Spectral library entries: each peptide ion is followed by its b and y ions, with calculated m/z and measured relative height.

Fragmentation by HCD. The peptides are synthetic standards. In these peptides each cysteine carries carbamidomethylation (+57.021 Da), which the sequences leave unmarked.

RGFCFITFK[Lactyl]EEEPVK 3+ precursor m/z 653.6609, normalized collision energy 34
'147.113': 819 "y1"
'246.181': 142 "y2"
'343.234': 999 "y3"
'361.198': 130 "b3"
'465.743': 118 "y7(2+)"
'472.277': 236 "y4"
'601.319': 353 "y5"
'730.362': 595 "y6"
'930.478': 721 "y7"
'1077.546': 489 "y8"
'1178.594': 643 "y9"

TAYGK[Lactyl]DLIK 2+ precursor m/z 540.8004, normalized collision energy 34
'147.113': 239 "y1"
'173.092': 495 "b2"
'260.197': 101 "y2"
'336.155': 23 "b3"
'373.281': 107 "y3"
'454.758': 189 "y7(2+)"
'488.308': 155 "y4"
'490.277': 25 "y8(2+)"
'688.424': 132 "y5"
'745.445': 939 "y6"
'908.509': 999 "y7"
'979.546': 135 "y8"

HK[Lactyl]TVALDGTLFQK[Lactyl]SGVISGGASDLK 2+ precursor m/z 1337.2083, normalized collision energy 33
'260.197': 309 "y2"
'338.182': 999 "b2"
'439.230': 230 "b3"
'462.256': 120 "y4"
'538.298': 192 "b4"
'609.336': 128 "b5"
'647.336': 195 "y7"
'722.420': 125 "b6"
'734.368': 329 "y8"
'837.446': 120 "b7"
'847.452': 162 "y9"
'1003.542': 176 "y11"
'1090.574': 183 "y12"

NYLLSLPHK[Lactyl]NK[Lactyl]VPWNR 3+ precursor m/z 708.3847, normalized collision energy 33
'175.119': 150 "y1"
'278.114': 325 "b2"
'286.651': 29 "y4(2+)"
'289.162': 35 "y2"
'391.198': 428 "b3"
'475.241': 37 "y3"
'572.294': 883 "y4"
'661.852': 264 "y9(2+)"
'671.362': 134 "y5"
'710.378': 999 "y10(2+)"
'766.920': 81 "y11(2+)"
'810.436': 182 "y12(2+)"
'866.978': 279 "y13(2+)"
'871.478': 93 "y6"
'923.520': 191 "y14(2+)"
'985.521': 268 "y7"
'1185.637': 331 "y8"
'1322.696': 131 "y9"
'1419.749': 344 "y10"
'1619.865': 30 "y12"

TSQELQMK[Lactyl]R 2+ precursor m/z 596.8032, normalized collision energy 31
'175.119': 999 "y1"
'189.087': 281 "b2"
'317.671': 34 "y4(2+)"
'374.213': 53 "y5(2+)"
'375.235': 593 "y2"
'446.188': 292 "b4"
'502.763': 17 "y7(2+)"
'506.276': 532 "y3"
'546.279': 59 "y8(2+)"
'559.272': 4 "b5"
'634.334': 992 "y4"
'687.331': 25 "b6"
'747.418': 686 "y5"
'876.461': 723 "y6"
'1004.519': 249 "y7"
'1091.551': 49 "y8"